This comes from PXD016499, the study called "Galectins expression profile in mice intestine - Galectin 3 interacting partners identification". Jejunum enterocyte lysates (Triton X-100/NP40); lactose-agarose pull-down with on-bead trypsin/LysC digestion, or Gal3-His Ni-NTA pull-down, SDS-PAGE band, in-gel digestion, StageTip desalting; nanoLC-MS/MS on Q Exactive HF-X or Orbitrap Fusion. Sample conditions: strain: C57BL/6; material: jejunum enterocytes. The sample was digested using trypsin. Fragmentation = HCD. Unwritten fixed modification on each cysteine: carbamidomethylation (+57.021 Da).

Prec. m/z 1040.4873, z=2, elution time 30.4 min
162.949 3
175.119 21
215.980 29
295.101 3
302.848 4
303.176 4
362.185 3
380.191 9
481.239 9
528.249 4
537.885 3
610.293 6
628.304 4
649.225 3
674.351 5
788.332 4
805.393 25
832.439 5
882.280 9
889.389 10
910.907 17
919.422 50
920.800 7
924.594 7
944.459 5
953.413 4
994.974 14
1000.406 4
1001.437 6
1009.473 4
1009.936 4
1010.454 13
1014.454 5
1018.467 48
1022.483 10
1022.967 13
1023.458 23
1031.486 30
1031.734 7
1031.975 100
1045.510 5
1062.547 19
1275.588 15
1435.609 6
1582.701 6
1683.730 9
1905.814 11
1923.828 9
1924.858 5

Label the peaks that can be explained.
175.119,y1
303.176,y3
805.393,y7
1062.547,y9
919.422,y15^2
380.191,b3
481.239,b4
628.304,b5
788.332,b6
889.389,b7
1275.588,b10
953.413,b16^2
528.249,y5-NH3
944.459,y8-NH3
1045.510,y9-NH3
1582.701,y13-NH3
1683.730,y14-NH3
910.907,y15-NH3^2
362.185,b3-H2O
610.293,b5-H2O
1000.406,b8-H2O
1031.486,prec-H2O^2
1031.975,prec-NH3^2

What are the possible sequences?
* LEHTFCTETRPYNQGAR (0.99)

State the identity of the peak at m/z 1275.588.
That's b10 at m/z 1275.588, in other words the first 10 residues (LEHTFCTETR), charge 1+.